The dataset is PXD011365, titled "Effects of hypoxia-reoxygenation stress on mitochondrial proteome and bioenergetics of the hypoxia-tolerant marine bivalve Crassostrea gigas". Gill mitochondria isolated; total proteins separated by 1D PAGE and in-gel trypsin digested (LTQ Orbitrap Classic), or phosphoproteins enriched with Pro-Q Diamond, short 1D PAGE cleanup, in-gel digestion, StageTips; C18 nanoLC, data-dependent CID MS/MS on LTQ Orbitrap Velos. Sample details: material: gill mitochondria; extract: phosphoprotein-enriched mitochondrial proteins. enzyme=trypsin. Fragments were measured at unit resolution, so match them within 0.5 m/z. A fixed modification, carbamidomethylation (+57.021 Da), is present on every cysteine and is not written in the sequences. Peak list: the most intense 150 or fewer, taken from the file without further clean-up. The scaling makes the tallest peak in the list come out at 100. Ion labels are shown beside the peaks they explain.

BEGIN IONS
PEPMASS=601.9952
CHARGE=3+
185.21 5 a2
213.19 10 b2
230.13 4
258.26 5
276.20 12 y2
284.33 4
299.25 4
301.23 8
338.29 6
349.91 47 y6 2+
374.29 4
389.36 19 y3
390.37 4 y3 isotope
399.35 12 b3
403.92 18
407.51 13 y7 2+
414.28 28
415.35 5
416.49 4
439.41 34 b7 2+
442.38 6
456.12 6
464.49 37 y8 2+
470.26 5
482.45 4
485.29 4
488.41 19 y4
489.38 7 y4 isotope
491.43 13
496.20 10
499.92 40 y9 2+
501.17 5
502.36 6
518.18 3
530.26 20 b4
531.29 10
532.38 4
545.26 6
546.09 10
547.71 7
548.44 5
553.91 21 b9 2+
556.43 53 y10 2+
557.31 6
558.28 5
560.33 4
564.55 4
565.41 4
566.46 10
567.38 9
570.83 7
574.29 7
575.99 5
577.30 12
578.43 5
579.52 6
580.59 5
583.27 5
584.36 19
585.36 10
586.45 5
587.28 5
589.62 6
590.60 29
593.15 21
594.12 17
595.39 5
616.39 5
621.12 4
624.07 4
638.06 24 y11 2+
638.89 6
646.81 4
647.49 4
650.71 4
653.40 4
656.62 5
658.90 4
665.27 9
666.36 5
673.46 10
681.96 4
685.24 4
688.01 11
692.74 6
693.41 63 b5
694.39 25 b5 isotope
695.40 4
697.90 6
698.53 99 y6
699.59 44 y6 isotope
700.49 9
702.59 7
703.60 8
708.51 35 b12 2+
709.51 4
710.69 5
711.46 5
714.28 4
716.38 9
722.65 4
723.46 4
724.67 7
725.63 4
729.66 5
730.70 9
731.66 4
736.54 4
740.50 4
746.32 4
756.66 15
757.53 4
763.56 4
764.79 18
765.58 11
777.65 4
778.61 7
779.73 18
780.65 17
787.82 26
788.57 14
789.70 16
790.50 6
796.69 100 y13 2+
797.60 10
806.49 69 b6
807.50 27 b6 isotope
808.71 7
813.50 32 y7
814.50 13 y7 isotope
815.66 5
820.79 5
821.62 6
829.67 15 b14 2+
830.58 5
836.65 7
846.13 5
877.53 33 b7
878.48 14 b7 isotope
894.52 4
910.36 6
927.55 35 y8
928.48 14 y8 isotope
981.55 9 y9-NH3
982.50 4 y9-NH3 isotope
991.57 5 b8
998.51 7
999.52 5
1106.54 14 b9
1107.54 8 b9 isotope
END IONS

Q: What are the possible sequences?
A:
  LVWMYLANDPIVLEK (99%)

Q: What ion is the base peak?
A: m/z 796.69 = y13 2+; the last 13 residues (WMYLANDPIVLEK), charge 2+.

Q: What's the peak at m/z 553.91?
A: m/z 553.91: b9 2+, the first 9 residues (LVWMYLAND), charge 2+.